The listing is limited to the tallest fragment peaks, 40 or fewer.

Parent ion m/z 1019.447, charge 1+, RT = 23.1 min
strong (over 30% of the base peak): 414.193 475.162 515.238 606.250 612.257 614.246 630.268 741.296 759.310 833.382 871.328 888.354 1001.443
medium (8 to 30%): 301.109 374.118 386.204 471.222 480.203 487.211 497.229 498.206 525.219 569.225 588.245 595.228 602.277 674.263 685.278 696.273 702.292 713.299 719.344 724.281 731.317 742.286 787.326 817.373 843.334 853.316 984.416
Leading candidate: GENLTDEEL
Posterior probability: 99%
Explained intensity: 73% | Bonds covered: 7 of 8 | Precursor neutral mass: 1018.440 Da
Fragment annotation: 606.250 -> y5, 719.344 -> y6, 833.382 -> y7, 301.109 -> b3, 414.193 -> b4, 515.238 -> b5, 630.268 -> b6, 759.310 -> b7, 888.354 -> b8, 487.211 -> y4-H2O, 588.245 -> y5-H2O, 497.229 -> b5-H2O, 498.206 -> b5-NH3, 612.257 -> b6-H2O, 741.296 -> b7-H2O, 742.286 -> b7-NH3, 871.328 -> b8-NH3, 386.204 -> a4, 602.277 -> a6, 731.317 -> a7, 1001.443 -> precursor-H2O, 374.118 -> internal DEE, 475.162 -> internal TDEE

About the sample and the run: Sample species: Homo sapiens. Conditions of this sample: material: pleural effusion cells; clinical group: epithelioid malignant pleural mesothelioma; extract: HLA class I peptides (W6/32 immunoprecipitation). Which protease was used? None; the peptides were measured undigested. MS used: Bruker Daltonics timsTOF series.